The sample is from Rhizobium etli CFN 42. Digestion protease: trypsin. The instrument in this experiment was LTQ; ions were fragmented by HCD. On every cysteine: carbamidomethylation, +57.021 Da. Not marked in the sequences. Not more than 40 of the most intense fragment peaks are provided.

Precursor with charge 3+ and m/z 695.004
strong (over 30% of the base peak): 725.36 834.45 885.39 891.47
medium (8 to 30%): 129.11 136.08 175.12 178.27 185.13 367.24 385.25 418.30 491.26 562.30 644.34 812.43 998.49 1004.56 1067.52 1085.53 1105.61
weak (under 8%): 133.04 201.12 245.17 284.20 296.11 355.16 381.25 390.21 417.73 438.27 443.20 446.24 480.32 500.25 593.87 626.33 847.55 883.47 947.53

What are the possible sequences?
#1 FPNLTAPAADSICYATTNR: 0.99

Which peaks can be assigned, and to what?
885.39 -> y7 | 725.36 -> y6 | 562.30 -> y5 | 491.26 -> y4 | 1067.52 -> b11-H2O | 644.34 -> b6 | 998.49 -> b10 | 1085.53 -> b11 | 812.43 -> b8 | 136.08 -> immonium Y | 175.12 -> y1 | 390.21 -> y3 | 133.04 -> immonium C(cam) | 355.16 -> internal PAAD | 883.47 -> b9 | 201.12 -> internal SI | 626.33 -> b6-H2O | 443.20 -> y7++
Likely also present: LAVTIGPGSFTGIR, 2+, precursor 694.90. Ions: 185.13 -> b2 | 284.20 -> b3 | 385.25 -> b4 | 834.45 -> y8 | 891.47 -> y9 | 1004.56 -> y10 | 1105.61 -> y11